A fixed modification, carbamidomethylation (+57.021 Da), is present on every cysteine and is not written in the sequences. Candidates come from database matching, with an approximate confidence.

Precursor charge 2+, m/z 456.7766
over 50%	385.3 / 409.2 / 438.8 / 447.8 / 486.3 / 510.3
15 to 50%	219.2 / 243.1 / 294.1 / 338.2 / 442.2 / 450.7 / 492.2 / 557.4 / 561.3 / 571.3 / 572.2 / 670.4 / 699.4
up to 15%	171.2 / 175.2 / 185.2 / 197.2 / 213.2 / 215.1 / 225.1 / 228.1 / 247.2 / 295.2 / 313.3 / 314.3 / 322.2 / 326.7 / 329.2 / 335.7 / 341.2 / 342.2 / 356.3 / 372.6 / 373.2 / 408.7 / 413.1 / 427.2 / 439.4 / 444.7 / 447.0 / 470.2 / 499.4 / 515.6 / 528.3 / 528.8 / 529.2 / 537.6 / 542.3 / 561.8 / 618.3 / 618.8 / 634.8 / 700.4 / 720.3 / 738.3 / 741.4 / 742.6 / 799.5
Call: ELLATPLR, 0.99
Modifications: none; Elemental formula: C41H73N11O12; Error: -5.9 ppm; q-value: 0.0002; Source protein: UDP-N-acetylglucosamine--peptide N-acetylglucosaminyltransferase SPINDLY (AB1Y20_001486, A0AB34K8I6); Residues whose order the peaks leave open: E1-L2, P6-L7
Fragment annotation:
175.2,y1
385.3,y3
486.3,y4
557.4,y5
670.4,y6
335.7,y6^2+
243.1,b2
356.3,b3
427.2,b4
528.3,b5
225.1,b2-18
338.2,b3-18
409.2,b4-18
510.3,b5-18
720.3,b7-18
215.1,a2
447.8,p-18^2+

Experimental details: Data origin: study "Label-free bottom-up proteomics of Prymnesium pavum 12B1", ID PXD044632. This one is from Prymnesium parvum. Sample details: strain: 12B1; material: lyophilized cell pellet; extract: tryptic peptides (urea/SDS lysate). For digestion, trypsin was used. Tandem mass spectra were obtained on Orbitrap Fusion by means of CID fragmentation. Fragment tolerance: 0.5 m/z.